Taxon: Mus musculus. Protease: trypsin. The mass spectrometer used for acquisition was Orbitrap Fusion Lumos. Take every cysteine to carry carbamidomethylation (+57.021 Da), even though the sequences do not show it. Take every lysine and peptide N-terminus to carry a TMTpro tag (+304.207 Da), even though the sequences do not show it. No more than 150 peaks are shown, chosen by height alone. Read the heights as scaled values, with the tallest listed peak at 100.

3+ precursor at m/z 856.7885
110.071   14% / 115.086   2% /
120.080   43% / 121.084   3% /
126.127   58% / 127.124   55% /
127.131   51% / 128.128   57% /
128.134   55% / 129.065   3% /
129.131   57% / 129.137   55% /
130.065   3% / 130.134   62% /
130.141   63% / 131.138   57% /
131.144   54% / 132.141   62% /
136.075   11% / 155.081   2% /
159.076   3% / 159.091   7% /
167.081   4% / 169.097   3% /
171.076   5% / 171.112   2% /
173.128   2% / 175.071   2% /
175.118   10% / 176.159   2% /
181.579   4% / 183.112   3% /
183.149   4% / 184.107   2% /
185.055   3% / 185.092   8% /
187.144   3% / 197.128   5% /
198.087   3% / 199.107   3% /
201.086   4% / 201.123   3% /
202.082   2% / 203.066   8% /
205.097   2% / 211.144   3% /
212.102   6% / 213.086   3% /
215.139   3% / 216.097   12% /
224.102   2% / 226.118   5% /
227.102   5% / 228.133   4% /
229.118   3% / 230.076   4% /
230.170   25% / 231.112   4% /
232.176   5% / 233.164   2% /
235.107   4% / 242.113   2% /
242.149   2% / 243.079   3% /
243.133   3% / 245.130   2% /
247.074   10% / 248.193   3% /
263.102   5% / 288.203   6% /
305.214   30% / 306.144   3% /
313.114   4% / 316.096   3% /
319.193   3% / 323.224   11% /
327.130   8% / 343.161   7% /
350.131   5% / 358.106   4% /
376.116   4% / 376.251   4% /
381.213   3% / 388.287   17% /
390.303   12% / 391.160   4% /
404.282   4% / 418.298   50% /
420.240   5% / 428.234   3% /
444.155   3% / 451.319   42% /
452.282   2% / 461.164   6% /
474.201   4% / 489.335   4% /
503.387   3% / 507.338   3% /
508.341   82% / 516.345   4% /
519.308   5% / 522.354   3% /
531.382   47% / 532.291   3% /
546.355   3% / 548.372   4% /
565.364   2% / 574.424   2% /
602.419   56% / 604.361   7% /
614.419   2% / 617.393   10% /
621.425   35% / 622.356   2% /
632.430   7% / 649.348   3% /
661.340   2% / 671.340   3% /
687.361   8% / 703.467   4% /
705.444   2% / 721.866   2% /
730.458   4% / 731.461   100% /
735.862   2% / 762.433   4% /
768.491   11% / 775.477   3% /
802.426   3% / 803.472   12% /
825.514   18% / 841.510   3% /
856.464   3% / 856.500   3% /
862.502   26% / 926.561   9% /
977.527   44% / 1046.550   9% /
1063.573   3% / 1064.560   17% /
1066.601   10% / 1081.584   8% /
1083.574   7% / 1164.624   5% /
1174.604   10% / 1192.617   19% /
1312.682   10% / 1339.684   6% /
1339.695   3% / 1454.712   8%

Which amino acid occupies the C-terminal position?
Lysine, K.

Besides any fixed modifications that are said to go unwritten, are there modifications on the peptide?
Nope.

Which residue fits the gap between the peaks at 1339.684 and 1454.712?
Gap: 115.028 | Match: aspartate (D) | Residue mass: 115.027

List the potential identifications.
* LLAEMDSQFDSTTGFLGK [99%]

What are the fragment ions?
m/z 120.080: F immonium
m/z 121.084: F immonium isotope
m/z 126.127: tag reporter
m/z 127.124: tag reporter
m/z 127.131: tag reporter
m/z 128.128: tag reporter
m/z 128.134: tag reporter
m/z 129.131: tag reporter
m/z 129.137: tag reporter
m/z 130.134: tag reporter
m/z 130.141: tag reporter
m/z 131.138: tag reporter
m/z 131.144: tag reporter
m/z 132.141: tag reporter
m/z 159.076: internal TG
m/z 171.112: internal LG
m/z 175.071: internal DS-CO
m/z 185.055: internal DS-H2O
m/z 198.087: internal SQ-H2O
m/z 201.086: internal AE
m/z 203.066: internal DS
m/z 205.097: internal GF
m/z 216.097: internal SQ
m/z 235.107: internal FD-CO
m/z 247.074: internal MD
m/z 263.102: internal FD
m/z 305.214: tag ion
m/z 306.144: internal TGF
m/z 358.106: internal EMD-H2O
m/z 376.116: internal EMD
m/z 390.303: a1
m/z 391.160: internal QFD
m/z 418.298: b1
m/z 451.319: y1
m/z 503.387: a2
m/z 508.341: y2
m/z 531.382: b2
m/z 574.424: a3
m/z 602.419: b3
m/z 621.425: y3
m/z 703.467: a4
m/z 731.461: b4
m/z 768.491: y4
m/z 825.514: y5
m/z 862.502: b5
m/z 926.561: y6
m/z 977.527: b6
m/z 1046.550: b7-H2O
m/z 1064.560: b7
m/z 1164.624: a8
m/z 1174.604: b8-H2O
m/z 1192.617: b8
m/z 1339.684: b9
m/z 1454.712: b10

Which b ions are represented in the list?
b1, b2, b3, b4, b5, b6, b7, b8, b9 and b10.

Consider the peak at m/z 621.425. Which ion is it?
For m/z 621.425, the assignment is y3: the last 3 residues (LGK), charge 1+.

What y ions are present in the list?
y1, y2, y3, y4, y5 and y6.